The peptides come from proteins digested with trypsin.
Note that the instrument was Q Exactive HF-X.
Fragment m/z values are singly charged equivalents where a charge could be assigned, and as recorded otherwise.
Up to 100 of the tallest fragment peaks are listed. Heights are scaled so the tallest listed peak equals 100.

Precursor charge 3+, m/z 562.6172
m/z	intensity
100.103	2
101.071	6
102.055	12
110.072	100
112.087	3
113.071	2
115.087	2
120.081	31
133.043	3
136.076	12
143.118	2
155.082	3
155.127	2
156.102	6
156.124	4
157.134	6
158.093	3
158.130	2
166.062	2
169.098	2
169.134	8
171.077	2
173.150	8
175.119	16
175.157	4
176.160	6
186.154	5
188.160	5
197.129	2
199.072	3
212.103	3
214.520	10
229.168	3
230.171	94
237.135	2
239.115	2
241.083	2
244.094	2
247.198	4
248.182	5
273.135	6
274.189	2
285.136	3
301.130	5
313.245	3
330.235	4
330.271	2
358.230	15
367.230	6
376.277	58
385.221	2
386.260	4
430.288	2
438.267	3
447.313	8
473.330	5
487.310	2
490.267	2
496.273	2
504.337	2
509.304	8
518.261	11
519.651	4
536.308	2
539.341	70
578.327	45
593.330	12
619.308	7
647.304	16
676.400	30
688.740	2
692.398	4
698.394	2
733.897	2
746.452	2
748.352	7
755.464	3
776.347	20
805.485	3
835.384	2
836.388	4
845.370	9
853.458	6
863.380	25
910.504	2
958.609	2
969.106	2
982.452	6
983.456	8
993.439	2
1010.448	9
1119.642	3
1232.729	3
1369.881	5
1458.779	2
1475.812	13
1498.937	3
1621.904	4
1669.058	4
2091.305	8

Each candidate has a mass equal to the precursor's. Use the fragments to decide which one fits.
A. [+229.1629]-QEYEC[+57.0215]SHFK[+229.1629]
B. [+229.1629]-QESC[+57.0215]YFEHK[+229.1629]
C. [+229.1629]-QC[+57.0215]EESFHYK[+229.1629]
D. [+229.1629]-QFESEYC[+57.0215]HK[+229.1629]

C, sequence [+229.1629]-QC[+57.0215]EESFHYK[+229.1629].

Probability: 0.99
Fragment assignments: [(376.277, "y1"), (539.341, "y2"), (676.400, "y3"), (910.504, "y5"), (358.230, "b1"), (518.261, "b2"), (647.304, "b3"), (776.347, "b4"), (863.380, "b5"), (1010.448, "b6"), (845.370, "b5-18"), (330.235, "a1"), (490.267, "a2"), (619.308, "a3"), (748.352, "a4"), (835.384, "a5"), (982.452, "a6"), (273.135, "internal HY-28"), (285.136, "internal FH"), (301.130, "internal HY"), (101.071, "immonium Q"), (102.055, "immonium E"), (110.072, "immonium H"), (120.081, "immonium F"), (133.043, "immonium C(cam)"), (136.076, "immonium Y"), (230.171, "cleaved tag")]